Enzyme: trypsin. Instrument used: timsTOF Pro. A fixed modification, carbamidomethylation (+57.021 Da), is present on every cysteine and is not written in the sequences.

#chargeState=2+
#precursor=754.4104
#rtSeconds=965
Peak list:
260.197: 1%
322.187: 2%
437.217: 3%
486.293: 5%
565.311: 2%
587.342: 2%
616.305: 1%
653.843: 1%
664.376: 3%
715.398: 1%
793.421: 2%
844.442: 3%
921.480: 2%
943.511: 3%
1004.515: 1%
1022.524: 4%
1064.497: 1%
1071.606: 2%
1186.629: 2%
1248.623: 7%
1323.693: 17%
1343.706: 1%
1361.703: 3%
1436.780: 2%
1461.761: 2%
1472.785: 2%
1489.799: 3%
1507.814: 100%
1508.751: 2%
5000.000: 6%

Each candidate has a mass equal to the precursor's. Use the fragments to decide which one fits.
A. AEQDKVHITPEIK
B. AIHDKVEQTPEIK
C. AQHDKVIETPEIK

B. In terms of matched b and y ions, the counts are 8 for A, 19 for B and 8 for C.

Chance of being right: 99%
Fragment assignments:
m/z 1507.814: prec
m/z 1323.693: y11
m/z 1248.623: b11
m/z 486.293: y4
m/z 1022.524: b9
m/z 943.511: y8
m/z 1361.703: b12
m/z 437.217: b4
m/z 844.442: y7
m/z 664.376: b6
m/z 565.311: b5
m/z 322.187: b3
m/z 587.342: y5
m/z 1186.629: y10
m/z 1071.606: y9
m/z 1436.780: y12
m/z 921.480: b8
m/z 793.421: b7
m/z 616.305: b11-NH3^2+
m/z 715.398: y6
m/z 260.197: y2
m/z 653.843: y11-NH3^2+
m/z 1004.515: b9-H2O
m/z 1343.706: b12-H2O